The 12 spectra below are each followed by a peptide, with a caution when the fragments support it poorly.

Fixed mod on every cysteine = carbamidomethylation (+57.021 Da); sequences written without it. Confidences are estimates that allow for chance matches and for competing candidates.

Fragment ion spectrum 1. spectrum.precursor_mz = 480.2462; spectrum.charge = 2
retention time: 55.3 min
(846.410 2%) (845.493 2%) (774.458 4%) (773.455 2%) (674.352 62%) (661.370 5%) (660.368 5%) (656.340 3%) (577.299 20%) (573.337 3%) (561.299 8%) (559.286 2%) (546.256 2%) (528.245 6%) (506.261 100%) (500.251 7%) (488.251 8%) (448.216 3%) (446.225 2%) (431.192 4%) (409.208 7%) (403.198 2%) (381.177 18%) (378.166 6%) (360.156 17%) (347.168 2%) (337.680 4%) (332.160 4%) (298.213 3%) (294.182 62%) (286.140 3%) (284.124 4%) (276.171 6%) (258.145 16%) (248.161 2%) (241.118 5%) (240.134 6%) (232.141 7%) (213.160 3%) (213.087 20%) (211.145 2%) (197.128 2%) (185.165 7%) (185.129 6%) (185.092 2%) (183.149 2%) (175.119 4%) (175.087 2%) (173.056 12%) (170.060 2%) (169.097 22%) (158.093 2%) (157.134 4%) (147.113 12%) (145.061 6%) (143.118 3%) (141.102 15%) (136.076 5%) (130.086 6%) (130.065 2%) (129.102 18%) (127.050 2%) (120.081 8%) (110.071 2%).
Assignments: 147.113 is y1 | 294.182 is y2 | 409.208 is y3 | 506.261 is y4 | 577.299 is y5 | 674.352 is y6 | 337.680 is y6^2 | 173.056 is b2 | 286.140 is b3 | 129.102 is y1-H2O | 130.086 is y1-NH3 | 276.171 is y2-H2O | 488.251 is y4-H2O | 559.286 is y5-H2O | 656.340 is y6-H2O | 145.061 is a2 | 258.145 is a3 | 141.102 is PA-CO internal | 169.097 is PA internal | 183.149 is LP-CO internal | 185.092 is PD-CO internal | 211.145 is LP internal | 213.087 is PD internal | 284.124 is APD internal | 360.156 is PDF internal | 381.177 is PAPD internal | 431.192 is APDF internal | 528.245 is PAPDF internal | 120.081 is immonium F
Assignment: N(+0.98)GLPAPDFK
Confidence: 0.99
Runners-up: none

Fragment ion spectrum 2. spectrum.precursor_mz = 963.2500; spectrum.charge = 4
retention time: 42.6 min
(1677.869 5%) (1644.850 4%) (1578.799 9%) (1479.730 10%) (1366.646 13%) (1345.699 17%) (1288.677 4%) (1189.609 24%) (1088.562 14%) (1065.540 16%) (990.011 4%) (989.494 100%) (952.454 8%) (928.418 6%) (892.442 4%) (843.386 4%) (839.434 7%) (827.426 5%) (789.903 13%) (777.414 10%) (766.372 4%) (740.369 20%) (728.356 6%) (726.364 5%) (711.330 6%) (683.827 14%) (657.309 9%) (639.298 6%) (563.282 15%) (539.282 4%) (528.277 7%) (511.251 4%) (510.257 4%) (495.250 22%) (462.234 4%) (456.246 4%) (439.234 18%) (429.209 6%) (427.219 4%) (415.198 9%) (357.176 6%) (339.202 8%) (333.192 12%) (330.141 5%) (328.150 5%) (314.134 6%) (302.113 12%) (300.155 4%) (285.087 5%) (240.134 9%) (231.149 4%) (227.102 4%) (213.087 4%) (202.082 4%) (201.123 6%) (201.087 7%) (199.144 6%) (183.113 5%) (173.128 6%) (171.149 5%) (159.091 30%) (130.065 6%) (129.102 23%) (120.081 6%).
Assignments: 333.192 is y2 | 462.234 is y3 | 563.282 is y4 | 777.414 is y6 | 892.442 is y7 | 989.494 is y8 | 495.250 is y8^2 | 1088.562 is y9 | 1189.609 is y10 | 1288.677 is y11 | 1345.699 is y12 | 1644.850 is y15 | 439.234 is b3 | 766.372 is b6 | 952.454 is b7 | 1065.540 is b8 | 1366.646 is b10 | 683.827 is b10^2 | 1479.730 is b11 | 740.369 is b11^2 | 1578.799 is b12 | 789.903 is b12^2 | 1677.869 is b13 | 839.434 is b13^2 | 129.102 is y1-H2O | 171.149 is VV-CO internal | 173.128 is VT-CO internal | 183.113 is VT-H2O internal | 199.144 is VV internal | 201.087 is AE internal | 201.123 is VT internal | 202.082 is NS internal | 213.087 is PD internal | 227.102 is PE internal | 300.155 is VAE internal | 302.113 is WD internal | 314.134 is PDT internal | 328.150 is PET internal | 330.141 is NSAG internal | 357.176 is GVAE internal | 415.198 is IWD internal | 427.219 is PDTI internal | 657.309 is PDTITE internal | 120.081 is immonium F | 159.091 is immonium W
Assignment: KYFPETWIWDLVVVNSAGVAEVGVTVPDTITEWK picked at isotope +1
Confidence: 0.85
Runners-up: none

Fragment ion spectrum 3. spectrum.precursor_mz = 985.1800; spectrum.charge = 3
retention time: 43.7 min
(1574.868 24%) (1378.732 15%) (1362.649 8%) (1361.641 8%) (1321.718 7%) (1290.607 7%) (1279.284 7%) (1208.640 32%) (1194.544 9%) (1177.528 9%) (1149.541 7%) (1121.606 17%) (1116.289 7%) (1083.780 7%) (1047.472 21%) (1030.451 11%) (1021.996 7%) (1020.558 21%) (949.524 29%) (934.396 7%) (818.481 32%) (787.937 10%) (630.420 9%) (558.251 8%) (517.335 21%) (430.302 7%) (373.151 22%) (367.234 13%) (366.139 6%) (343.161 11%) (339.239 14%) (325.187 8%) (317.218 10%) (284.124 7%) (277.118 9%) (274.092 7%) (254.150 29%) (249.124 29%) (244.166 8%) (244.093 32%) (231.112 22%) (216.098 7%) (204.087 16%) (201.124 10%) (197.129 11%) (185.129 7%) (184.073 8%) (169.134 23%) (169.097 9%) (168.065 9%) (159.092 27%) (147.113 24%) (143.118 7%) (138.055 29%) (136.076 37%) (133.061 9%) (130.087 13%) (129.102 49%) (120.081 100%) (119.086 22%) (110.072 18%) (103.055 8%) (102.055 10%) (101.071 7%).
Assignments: 147.113 is y1 | 317.218 is y3 | 430.302 is y4 | 517.335 is y5 | 630.420 is y6 | 818.481 is y8 | 949.524 is y9 | 1020.558 is y10 | 1121.606 is y11 | 1208.640 is y12 | 1321.718 is y13 | 1378.732 is y14 | 1574.868 is y16 | 787.937 is y16^2 | 244.093 is b2 | 343.161 is b3 | 558.251 is b5 | 934.396 is b8 | 1047.472 is b9 | 1194.544 is b10 | 129.102 is y1-H2O | 130.087 is y1-NH3 | 1030.451 is b9-NH3 | 1290.607 is b11-NH3 | 1361.641 is b12-NH3 | 216.098 is a2 | 169.097 is AP internal | 169.134 is PV-CO internal | 185.129 is IA internal | 197.129 is PV internal | 201.124 is IS internal | 231.112 is TF-H2O internal | 249.124 is TF internal | 254.150 is PVG internal | 325.187 is APVG internal | 367.234 is PVGI internal | 101.071 is immonium Q | 120.081 is immonium F | 1362.649 is b12-NH3 iso1
Assignment: DQVNTFDNIFIAPVGISTAMGMISLGLK picked at isotope +1
Confidence: 0.90
Runners-up: none

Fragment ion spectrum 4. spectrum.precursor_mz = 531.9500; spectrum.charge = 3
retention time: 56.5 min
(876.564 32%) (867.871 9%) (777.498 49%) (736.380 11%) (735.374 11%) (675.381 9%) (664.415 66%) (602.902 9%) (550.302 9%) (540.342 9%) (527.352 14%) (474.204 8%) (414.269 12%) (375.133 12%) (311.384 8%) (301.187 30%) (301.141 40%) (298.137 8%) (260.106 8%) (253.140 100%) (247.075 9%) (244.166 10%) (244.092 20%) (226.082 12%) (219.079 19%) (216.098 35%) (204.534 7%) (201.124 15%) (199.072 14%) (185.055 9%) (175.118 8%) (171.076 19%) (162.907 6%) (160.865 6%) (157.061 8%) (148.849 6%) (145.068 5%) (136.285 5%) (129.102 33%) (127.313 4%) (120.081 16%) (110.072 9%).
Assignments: 244.166 is y2 | 301.187 is y3 | 414.269 is y4 | 527.352 is y5 | 664.415 is y6 | 777.498 is y7 | 876.564 is y8 | 675.381 is y12^2 | 244.092 is b2 | 129.102 is y1-H2O | 226.082 is b2-H2O | 216.098 is a2 | 219.079 is DM-CO internal | 247.075 is DM internal | 260.106 is MQ internal | 375.133 is DMQ internal | 474.204 is VDMQ internal | 110.072 is immonium H
Assignment: NEVDMQVLHLLGPK picked at isotope +1
Confidence: 0.70
Runners-up: NEVDMQ(+0.98)VLHLLGPK (0.15)
The 1 Da shift has two readings: isotope or deamidation.

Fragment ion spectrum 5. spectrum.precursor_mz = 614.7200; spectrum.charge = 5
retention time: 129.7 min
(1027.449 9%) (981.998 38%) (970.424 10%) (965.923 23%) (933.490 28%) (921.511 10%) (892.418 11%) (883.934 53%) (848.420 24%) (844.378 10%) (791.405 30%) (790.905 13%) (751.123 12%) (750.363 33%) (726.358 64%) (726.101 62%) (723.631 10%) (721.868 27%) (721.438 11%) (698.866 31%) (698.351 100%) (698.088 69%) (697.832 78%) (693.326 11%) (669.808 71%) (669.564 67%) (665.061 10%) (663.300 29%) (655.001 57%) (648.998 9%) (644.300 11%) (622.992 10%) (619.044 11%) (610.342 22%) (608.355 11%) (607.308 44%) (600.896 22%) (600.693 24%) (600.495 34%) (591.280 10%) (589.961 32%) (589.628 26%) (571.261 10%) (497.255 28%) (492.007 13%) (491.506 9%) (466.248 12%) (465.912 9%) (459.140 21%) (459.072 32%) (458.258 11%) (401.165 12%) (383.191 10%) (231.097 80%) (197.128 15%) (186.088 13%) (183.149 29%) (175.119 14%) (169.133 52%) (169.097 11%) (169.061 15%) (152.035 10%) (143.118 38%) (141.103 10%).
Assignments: 175.119 is y1 | 497.255 is y4 | 610.342 is y5 | 465.912 is y12^3 | 790.905 is y14^2 | 848.420 is y15^2 | 883.934 is y16^2 | 589.628 is y16^3 | 981.998 is y18^2 | 655.001 is y18^3 | 186.088 is b2 | 169.061 is b2-NH3 | 466.248 is y12^3 iso1 | 589.961 is y16^3 iso1 | 791.405 is y14^2 iso1
Assignment: GQGTVLLHNSVPVADGQPHEVSVHINAHR picked at isotope +1
Confidence: 0.55
Runners-up: GQGTVLLHN(+0.98)SVPVADGQPHEVSVHINAHR (0.30)
The 1 Da shift has two readings: isotope or deamidation.

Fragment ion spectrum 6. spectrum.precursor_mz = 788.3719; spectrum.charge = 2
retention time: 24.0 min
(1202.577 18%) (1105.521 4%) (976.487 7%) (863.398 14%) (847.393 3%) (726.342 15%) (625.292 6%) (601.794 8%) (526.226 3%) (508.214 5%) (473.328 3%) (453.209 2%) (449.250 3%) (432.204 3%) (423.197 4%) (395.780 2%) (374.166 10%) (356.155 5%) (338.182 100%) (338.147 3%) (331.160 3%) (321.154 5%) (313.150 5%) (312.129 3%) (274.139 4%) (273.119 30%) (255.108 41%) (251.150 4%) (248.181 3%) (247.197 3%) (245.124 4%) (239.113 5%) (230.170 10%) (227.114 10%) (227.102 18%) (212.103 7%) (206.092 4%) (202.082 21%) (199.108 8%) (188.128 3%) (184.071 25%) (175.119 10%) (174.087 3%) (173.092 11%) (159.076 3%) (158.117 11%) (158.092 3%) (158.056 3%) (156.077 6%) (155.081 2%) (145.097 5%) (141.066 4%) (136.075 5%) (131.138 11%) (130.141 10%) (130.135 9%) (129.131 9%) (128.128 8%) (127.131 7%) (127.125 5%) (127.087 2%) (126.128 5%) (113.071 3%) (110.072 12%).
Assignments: 175.119 is y1 | 338.182 is y2 | 453.209 is y3 | 625.292 is y5 | 726.342 is y6 | 863.398 is y7 | 432.204 is y7^2 | 976.487 is y8 | 1105.521 is y9 | 1202.577 is y10 | 601.794 is y10^2 | 202.082 is b2 | 273.119 is b3 | 374.166 is b4 | 158.092 is y1-NH3 | 321.154 is y2-NH3 | 423.197 is y7-H2O^2 | 184.071 is b2-H2O | 255.108 is b3-H2O | 356.155 is b4-H2O | 174.087 is a2 | 245.124 is a3 | 145.097 is TA-CO internal | 155.081 is TA-H2O internal | 173.092 is TA internal | 199.108 is TP internal | 227.102 is PE internal | 239.113 is HT internal | 251.150 is LH internal | 274.139 is TAT internal | 110.072 is immonium H | 136.075 is immonium Y
Assignment: (+43.01)-GTATPELHTATDYR
Confidence: 0.99
Runners-up: none

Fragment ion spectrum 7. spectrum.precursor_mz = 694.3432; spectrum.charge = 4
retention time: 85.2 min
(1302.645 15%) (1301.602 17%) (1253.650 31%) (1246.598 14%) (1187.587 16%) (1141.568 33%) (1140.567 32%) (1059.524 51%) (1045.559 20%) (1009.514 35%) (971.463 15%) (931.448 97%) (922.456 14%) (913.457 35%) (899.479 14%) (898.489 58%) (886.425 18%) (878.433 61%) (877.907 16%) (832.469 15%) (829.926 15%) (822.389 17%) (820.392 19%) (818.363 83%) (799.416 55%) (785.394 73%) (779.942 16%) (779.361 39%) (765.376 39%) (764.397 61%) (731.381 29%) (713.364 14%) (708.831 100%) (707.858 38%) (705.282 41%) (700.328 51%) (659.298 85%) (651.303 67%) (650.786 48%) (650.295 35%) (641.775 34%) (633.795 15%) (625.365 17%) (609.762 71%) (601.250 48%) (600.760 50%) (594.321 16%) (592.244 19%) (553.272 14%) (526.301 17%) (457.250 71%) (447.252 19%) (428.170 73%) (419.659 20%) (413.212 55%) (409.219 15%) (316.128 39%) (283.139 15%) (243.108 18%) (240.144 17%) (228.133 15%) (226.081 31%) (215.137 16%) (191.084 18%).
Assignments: 447.252 is y4 | 594.321 is y5 | 731.381 is y6 | 1059.524 is y9 | 1187.587 is y10 | 1301.602 is y11 | 651.303 is y11^2 | 707.858 is y12^2 | 764.397 is y13^2 | 705.282 is b7 | 818.363 is b8 | 931.448 is b9 | 1246.598 is b11 | 713.364 is y6-H2O | 971.463 is y8-NH3 | 820.392 is y14-NH3^2 | 913.457 is b9-H2O | 785.394 is b14-NH3^2 | 191.084 is a2
Assignment: SMGGKEDLIWELLNQAQEHFGKDK picked at isotope +1
Confidence: 0.85
Runners-up: none

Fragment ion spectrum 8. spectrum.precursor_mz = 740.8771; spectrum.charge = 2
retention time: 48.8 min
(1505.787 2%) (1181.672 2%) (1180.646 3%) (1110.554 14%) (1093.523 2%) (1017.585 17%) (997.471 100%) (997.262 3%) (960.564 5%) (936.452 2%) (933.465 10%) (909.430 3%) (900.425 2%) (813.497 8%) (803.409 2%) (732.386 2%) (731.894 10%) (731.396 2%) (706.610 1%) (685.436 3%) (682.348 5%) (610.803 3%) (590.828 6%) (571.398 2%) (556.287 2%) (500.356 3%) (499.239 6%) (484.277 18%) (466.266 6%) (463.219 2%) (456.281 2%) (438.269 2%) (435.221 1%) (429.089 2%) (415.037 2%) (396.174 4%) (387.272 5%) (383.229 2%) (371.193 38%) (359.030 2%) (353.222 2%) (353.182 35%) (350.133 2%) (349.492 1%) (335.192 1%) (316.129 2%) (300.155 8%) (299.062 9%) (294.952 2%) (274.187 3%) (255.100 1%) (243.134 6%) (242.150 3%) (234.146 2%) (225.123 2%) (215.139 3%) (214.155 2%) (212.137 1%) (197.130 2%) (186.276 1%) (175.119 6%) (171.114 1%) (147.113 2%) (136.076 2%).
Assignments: 147.113 is y1 | 234.146 is y2 | 335.192 is y3 | 682.348 is y6 | 900.425 is y8 | 997.471 is y9 | 499.239 is y9^2 | 1110.554 is y10 | 243.134 is b2 | 371.193 is b3 | 484.277 is b4 | 1093.523 is y10-NH3 | 610.803 is y11-H2O^2 | 225.123 is b2-H2O | 353.182 is b3-H2O | 466.266 is b4-H2O | 215.139 is a2 | 456.281 is a4 | 214.155 is LQ-CO internal | 242.150 is LQ internal
Assignment: ELQLPSMSM(+15.99)LTSK
Confidence: 0.95
Runners-up: none

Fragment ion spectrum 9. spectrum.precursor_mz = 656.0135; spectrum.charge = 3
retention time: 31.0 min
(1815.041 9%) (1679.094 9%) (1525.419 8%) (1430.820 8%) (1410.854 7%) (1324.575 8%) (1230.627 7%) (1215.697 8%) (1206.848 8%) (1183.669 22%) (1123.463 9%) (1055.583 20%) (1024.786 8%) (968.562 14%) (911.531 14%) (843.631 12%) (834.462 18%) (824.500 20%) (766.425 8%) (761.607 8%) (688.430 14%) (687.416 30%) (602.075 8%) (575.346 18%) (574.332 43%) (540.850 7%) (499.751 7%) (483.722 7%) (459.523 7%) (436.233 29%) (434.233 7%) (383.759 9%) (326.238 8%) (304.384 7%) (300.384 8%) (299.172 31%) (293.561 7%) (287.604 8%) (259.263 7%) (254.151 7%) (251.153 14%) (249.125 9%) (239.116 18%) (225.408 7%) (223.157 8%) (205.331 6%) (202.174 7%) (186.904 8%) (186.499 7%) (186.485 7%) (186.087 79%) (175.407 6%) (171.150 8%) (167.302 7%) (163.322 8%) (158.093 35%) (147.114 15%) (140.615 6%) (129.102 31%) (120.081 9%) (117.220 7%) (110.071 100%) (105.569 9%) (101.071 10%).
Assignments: 147.114 is y1 | 574.332 is y5 | 687.416 is y6 | 186.087 is b2 | 299.172 is b3 | 436.233 is b4 | 129.102 is y1-H2O | 158.093 is a2 | 223.157 is IH-CO internal | 239.116 is HT internal | 249.125 is TF internal | 251.153 is IH internal | 101.071 is immonium Q | 110.071 is immonium H | 120.081 is immonium F
Assignment: NAIHTFVQSGSHLAAREK
Confidence: 0.90
Runners-up: none

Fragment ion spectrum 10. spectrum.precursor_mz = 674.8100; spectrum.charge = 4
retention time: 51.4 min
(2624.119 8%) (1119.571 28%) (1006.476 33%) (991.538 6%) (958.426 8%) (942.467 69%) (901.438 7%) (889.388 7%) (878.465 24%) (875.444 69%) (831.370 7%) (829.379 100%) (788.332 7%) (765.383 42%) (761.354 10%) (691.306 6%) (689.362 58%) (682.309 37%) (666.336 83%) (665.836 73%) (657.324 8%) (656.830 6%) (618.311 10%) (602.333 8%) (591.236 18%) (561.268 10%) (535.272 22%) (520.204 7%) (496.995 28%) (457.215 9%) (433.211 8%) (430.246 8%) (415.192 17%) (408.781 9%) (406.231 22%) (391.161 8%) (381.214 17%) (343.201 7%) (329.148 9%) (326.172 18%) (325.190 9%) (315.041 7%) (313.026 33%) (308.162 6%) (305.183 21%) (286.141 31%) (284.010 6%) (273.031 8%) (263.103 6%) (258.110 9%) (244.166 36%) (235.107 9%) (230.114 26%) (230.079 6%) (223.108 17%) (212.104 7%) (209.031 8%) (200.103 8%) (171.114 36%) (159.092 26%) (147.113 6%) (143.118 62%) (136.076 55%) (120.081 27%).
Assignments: 147.113 is y1 | 305.183 is y3 | 406.231 is y4 | 535.272 is y5 | 682.309 is y6 | 829.379 is y7 | 415.192 is y7^2 | 942.467 is y8 | 171.114 is b2 | 286.141 is b3 | 433.211 is b4 | 561.268 is b5 | 761.354 is b7 | 618.311 is y6-CH4SO | 765.383 is y7-CH4SO | 878.465 is y8-CH4SO | 958.426 is b9-H2O | 143.118 is a2 | 329.148 is QEA internal | 391.161 is DFQ internal | 520.204 is DFQE internal | 120.081 is immonium F | 136.076 is immonium Y
Assignment: AVDFQEAQSYADDNSLLFM(+15.99)ETSAK
Confidence: 0.99
Runners-up: none

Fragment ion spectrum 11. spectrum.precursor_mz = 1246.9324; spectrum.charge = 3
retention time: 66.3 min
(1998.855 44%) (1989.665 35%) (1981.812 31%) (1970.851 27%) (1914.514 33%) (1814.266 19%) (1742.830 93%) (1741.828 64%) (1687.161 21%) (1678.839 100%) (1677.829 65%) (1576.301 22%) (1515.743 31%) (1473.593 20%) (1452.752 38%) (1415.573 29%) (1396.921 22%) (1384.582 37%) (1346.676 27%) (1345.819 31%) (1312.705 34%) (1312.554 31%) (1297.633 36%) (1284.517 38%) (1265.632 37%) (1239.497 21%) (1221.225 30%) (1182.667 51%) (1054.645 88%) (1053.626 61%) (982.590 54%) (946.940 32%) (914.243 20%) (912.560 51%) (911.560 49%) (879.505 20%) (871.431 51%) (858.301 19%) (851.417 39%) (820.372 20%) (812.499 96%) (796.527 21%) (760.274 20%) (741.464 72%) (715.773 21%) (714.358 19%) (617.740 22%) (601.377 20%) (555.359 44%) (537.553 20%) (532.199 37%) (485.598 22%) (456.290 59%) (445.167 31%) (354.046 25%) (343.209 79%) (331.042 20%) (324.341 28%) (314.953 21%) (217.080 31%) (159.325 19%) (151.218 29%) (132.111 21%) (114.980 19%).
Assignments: 343.209 is y3 | 456.290 is y4 | 555.359 is y5 | 741.464 is y7 | 812.499 is y8 | 911.560 is y9 | 982.590 is y10 | 1053.626 is y11 | 1182.667 is y12 | 1515.743 is y15 | 871.431 is y17^2 | 217.080 is b2 | 445.167 is b4 | 532.199 is b5 | 1284.517 is b12 | 912.560 is y9 iso1
Assignment: SENNSSNSDIVHVEKEEVPEGM(+15.99)EEAAVASVVLPAR
Confidence: 0.90
Runners-up: none

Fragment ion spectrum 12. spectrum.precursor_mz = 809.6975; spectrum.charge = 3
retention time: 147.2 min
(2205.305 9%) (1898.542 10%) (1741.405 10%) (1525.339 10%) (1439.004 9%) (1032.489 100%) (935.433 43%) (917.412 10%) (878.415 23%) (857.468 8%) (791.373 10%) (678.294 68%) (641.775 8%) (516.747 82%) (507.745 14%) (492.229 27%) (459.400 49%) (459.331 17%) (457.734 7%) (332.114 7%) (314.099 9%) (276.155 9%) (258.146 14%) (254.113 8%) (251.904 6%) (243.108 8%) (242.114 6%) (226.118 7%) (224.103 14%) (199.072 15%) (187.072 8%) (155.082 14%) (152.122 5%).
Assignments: 276.155 is y2 | 492.229 is y4 | 678.294 is y6 | 791.373 is y7 | 878.415 is y8 | 935.433 is y9 | 1032.489 is y10 | 516.747 is y10^2 | 187.072 is b2 | 641.775 is b12^2 | 258.146 is y2-H2O | 917.412 is y9-H2O | 507.745 is y10-H2O^2 | 155.082 is PG internal | 224.103 is PGS-H2O internal | 242.114 is PGS internal
Assignment: GEGDIHENVDTDLPGSLGQ(+0.98)SEEK
Confidence: 0.90
Runners-up: none

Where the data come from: The sample was sourced from Homo sapiens. Proteins were proteolysed with trypsin. Dissociation method: HCD.